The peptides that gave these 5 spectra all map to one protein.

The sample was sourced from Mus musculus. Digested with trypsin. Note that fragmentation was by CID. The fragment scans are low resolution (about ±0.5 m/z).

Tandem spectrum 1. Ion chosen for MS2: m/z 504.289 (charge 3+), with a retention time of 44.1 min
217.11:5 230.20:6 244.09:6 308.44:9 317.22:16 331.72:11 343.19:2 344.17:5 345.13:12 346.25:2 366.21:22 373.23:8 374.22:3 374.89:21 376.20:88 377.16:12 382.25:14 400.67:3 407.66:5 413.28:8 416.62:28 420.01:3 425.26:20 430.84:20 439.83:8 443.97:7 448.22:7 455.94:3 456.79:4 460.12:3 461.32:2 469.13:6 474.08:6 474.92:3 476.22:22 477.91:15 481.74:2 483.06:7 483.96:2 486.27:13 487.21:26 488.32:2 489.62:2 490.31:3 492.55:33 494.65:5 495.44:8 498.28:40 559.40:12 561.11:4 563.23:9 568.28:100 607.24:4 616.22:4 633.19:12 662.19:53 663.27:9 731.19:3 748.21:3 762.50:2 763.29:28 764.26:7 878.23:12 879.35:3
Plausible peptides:
1) [TMT6plex]-GLYVTDQEK[TMT6plex] - firm
Peak assignments: 376.20 [y1+] | 633.19 [y3+] | 317.22 [y3++] | 748.21 [y4+] | 374.89 [y4++] | 425.26 [y5++] | 563.23 [b3+] | 662.19 [b4+] | 331.72 [b4++] | 763.29 [b5+] | 878.23 [b6+] | 439.83 [b6++] | 568.28 [b8++] | 487.21 [y2-H2O+] | 616.22 [y3-NH3+] | 373.23 [b5-H2O++] | 430.84 [b6-H2O++] | 559.40 [b8-H2O++] | 382.25 [b5++ or b2-H2O+] | 498.28 [prec-H2O+++] | 377.16 [y1+ isotope] | 488.32 [y2-H2O+ isotope] | 663.27 [b4+ isotope] | 764.26 [b5+ isotope] | 879.35 [b6+ isotope]

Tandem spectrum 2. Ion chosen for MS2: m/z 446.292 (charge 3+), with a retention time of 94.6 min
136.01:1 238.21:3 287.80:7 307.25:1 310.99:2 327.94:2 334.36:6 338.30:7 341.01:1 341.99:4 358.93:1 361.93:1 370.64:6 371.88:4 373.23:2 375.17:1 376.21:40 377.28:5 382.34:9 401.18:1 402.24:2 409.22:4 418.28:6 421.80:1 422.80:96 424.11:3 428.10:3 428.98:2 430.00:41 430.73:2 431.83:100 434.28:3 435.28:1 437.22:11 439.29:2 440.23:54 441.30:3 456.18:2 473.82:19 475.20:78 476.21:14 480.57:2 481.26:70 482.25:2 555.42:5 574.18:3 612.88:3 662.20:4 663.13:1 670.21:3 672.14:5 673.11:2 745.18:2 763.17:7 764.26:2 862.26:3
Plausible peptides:
1) [TMT6plex]-TAFLTVVK[TMT6plex] - firm
Peak assignments: 376.21 [y1+] | 475.20 [y2+] | 238.21 [y2++] | 574.18 [y3+] | 338.30 [y4++] | 662.20 [b4+] | 763.17 [b5+] | 382.34 [b5++] | 862.26 [b6+] | 431.83 [b6++] | 481.26 [b7++] | 422.80 [b6-H2O++] | 440.23 [prec-H2O+++] | 377.28 [y1+ isotope] | 476.21 [y2+ isotope] | 663.13 [b4+ isotope] | 764.26 [b5+ isotope]

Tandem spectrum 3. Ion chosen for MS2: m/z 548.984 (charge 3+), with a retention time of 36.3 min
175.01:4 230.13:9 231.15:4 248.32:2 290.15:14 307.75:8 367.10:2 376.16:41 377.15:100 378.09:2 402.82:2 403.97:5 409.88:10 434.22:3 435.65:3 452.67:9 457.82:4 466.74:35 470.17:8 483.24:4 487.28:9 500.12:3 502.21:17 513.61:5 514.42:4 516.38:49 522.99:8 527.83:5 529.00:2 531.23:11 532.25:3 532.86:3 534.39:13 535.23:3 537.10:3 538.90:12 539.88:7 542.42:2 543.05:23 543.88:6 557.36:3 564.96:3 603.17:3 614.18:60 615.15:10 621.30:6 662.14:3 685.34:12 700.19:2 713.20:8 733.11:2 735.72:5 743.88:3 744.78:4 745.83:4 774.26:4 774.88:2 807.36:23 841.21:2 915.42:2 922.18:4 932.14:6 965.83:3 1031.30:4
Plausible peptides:
1) [TMT6plex]-RFSPSQVPIQTR - firm
Peak assignments: 175.01 [y1+] | 403.97 [y3+] | 614.18 [y5+] | 713.20 [y6+] | 841.21 [y7+] | 466.74 [b6++] | 1031.30 [b7+] | 516.38 [b7++] | 685.34 [b10++] | 735.72 [b11++] | 500.12 [y4-NH3+] | 603.17 [b3-NH3+] | 700.19 [b4-NH3+] | 543.05 [prec-H2O+++] | 615.15 [y5+ isotope]

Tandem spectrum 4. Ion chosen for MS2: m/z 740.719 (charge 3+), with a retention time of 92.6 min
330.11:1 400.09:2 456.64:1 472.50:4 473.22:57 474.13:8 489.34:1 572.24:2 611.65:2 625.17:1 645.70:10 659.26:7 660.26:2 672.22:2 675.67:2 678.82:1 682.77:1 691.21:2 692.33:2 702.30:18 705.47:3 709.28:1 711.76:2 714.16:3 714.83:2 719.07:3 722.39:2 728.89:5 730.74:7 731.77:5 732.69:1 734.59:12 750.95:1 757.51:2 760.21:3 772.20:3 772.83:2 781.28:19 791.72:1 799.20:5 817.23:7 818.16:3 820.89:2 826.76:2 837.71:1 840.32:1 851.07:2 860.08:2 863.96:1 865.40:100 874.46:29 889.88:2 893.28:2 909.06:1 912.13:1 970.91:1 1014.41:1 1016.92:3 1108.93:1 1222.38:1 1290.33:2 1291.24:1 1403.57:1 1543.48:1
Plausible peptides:
1) [TMT6plex]-SSSMSYVDGFIGTWPK[TMT6plex] - firm
Peak assignments: 473.22 [y2+] | 659.26 [y3+] | 760.21 [y4+] | 817.23 [y5+] | 865.40 [y13++] | 572.24 [b9++] | 645.70 [b10++] | 702.30 [b11++] | 730.74 [b12++] | 781.28 [b13++] | 874.46 [b14++] | 799.20 [y5-H2O+] | 691.21 [b5-H2O+] | 772.20 [b13-H2O++] | 734.59 [prec-H2O+++] | 474.13 [y2+ isotope] | 660.26 [y3+ isotope] | 818.16 [y5+ isotope]

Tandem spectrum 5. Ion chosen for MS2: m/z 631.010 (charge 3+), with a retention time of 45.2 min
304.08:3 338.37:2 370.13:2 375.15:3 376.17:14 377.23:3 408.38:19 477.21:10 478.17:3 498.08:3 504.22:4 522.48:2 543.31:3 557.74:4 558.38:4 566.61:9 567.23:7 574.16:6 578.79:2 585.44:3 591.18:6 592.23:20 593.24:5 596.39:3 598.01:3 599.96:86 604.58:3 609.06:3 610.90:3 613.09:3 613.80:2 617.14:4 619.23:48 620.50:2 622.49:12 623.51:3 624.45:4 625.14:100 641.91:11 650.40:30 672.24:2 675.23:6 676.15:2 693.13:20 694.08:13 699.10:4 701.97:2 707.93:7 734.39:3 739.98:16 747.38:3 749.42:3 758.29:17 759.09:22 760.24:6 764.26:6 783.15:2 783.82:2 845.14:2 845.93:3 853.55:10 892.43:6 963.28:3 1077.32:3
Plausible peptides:
1) [TMT6plex]-LNQSSPDNLTDTK[TMT6plex] - firm
Peak assignments: 376.17 [y1+] | 477.21 [y2+] | 592.23 [y3+] | 693.13 [y4+] | 566.61 [y8++] | 672.24 [b4+] | 543.31 [b8++] | 599.96 [b9++] | 650.40 [b10++] | 758.29 [b12++] | 625.14 [prec-H2O+++] | 377.23 [y1+ isotope] | 478.17 [y2+ isotope] | 593.24 [y3+ isotope]

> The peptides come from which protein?
Calmodulin-regulated spectrin-associated protein 2 (Camsap2, Q8C1B1).

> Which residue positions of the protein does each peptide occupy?
GLYVTDQEK (111-119), SSSMSYVDGFIGTWPK (389-404), LNQSSPDNLTDTK (569-581), TAFLTVVK (770-777), RFSPSQVPIQTR (990-1001).

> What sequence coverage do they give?
58 of 1461 residues; coverage 4%.